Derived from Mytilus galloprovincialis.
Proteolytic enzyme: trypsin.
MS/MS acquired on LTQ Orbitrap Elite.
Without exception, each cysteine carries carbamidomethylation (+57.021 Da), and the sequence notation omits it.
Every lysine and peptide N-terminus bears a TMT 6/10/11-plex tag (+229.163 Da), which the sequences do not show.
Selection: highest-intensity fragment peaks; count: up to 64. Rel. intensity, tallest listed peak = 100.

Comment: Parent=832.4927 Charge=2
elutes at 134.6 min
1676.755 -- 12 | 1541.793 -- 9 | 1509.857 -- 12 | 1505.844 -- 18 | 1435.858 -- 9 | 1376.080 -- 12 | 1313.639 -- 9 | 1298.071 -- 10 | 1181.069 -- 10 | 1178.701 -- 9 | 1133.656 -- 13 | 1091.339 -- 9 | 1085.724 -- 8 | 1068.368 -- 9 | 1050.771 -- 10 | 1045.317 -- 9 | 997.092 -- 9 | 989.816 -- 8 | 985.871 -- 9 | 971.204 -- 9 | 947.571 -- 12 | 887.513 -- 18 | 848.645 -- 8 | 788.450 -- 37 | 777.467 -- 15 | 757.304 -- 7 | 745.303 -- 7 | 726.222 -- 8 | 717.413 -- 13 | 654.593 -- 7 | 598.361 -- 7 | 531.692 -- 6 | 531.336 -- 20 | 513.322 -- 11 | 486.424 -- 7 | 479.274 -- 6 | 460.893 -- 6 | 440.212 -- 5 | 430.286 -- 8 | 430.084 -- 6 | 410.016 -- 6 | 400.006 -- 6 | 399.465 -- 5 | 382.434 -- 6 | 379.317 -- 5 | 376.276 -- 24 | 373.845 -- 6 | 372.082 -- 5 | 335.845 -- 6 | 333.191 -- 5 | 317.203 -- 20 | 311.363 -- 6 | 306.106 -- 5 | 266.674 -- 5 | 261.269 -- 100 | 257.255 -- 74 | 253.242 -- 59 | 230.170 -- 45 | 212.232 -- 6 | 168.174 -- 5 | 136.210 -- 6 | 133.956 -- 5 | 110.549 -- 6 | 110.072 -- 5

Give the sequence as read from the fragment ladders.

Neutral precursor mass: 1662.971 Da, from m/z 832.4927 at charge 2+.

Reading the y ions from the C-terminus, with water plus a proton (19.018) as the start:
y1 376.276: +357.258 = K(+229.16)
y? 777.467: +401.191 = a gap, not read here
y? 947.571: +170.104 = a gap consistent with A + V, or G + L/I
y? 1133.656: +186.085 = W
What remains between the final y ion and the whole peptide (MH+)? 530.32 = a gap, not read here

Starting from a proton (1.007), the b series reads from the N-terminus:
b1 317.203: +316.196 = S with the terminal +229.16
b2 430.286: +113.083 = L/I
b3 531.336: +101.050 = T
b4 717.413: +186.077 = W
b5 788.450: +71.037 = A
b6 887.513: +99.063 = V

Combined: SLTWAV{401.191}K. These steps give only the mass of each gap. L is written for L/I.

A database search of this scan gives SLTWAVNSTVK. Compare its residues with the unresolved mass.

NSTV weighs 401.191, for the gap of 401.191.
The whole peptide comes to 1662.971 Da, against 1662.971 measured.

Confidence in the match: 99%
Assignments:
376.276  y1
777.467  y5
947.571  y7
1133.656  y8
317.203  b1
430.286  b2
531.336  b3
717.413  b4
788.450  b5
887.513  b6
513.322  b3-H2O
230.170  tag ion